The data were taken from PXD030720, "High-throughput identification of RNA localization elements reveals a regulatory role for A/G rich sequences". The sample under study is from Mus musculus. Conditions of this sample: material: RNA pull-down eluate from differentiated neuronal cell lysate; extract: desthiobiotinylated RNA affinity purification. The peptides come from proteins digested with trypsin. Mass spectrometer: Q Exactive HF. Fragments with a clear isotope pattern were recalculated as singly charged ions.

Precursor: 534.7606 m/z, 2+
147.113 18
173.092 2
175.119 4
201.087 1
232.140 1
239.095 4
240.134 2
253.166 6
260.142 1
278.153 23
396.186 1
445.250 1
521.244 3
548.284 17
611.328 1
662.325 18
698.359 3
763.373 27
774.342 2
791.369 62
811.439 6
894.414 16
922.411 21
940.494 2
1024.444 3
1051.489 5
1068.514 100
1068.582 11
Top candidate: IRYDNEMK
P(correct): 99%
Elemental formula: C45H73N13O15S
Precursor mass error: -0.3 ppm
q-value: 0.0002
Precursor neutral mass: 1067.507 Da
Fragment annotation:
y1	147.11
b2-NH3	253.17
y2-H2O	260.14
y2	278.15
b6 2+	396.19
y4	521.24
b4	548.28
b5	662.33
a6	763.37
b6-NH3	774.34
b6	791.37
a7	894.41
b7	922.41
precursor	1068.51